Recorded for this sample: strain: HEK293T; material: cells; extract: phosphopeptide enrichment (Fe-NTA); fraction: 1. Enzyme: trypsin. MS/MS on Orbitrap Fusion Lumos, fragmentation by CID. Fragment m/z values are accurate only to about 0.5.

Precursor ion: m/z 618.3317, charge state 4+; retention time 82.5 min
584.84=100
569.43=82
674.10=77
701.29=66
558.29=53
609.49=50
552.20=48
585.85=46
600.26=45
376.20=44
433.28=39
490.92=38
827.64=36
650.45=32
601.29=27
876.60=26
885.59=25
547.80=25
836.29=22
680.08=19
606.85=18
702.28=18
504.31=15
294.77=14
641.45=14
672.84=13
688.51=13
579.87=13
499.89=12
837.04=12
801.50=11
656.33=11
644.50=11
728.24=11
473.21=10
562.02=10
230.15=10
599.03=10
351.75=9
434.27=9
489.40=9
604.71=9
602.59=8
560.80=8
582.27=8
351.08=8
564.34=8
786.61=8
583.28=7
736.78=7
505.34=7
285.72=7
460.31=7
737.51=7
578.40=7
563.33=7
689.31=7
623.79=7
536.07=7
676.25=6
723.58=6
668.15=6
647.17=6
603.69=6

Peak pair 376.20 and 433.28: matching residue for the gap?
The two peaks differ by 57.08; this matches glycine (G), residue mass 57.02.

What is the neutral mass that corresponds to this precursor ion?
Mass (neutral) 2469.298 Da, computed as (m/z − 1.00728) × 4.

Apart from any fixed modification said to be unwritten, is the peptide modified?
Yes. To report: a TMT 6/10/11-plex tag on the N-terminus, phosphorylation on S14 and a TMT 6/10/11-plex tag on K19.

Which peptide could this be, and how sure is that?
(tmt)-SSSPLPTVQLHPQS(ph)PTAGK(tmt) [0.95]

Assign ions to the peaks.
y1 = 376.20, y2 = 433.28, y2 M+1 = 434.27, b3-H2O = 473.21, y3 = 504.31, y8(2+) = 547.80, y13(3+) or y14-H3PO4(3+) = 558.29, y10-H3PO4(2+) = 623.79, y10(2+) = 672.84, b5 = 701.29, y11(2+) = 736.78, y12(2+) = 786.61, b13(2+) = 801.50, y14(2+) = 885.59

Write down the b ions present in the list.
b5 and b13.

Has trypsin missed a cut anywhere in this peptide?
None.

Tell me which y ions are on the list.
y1, y2, y3, y8, y10, y11, y12 and y14.

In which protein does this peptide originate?
Protocadherin-7 (PCDH7, O60245), residues 998 to 1016.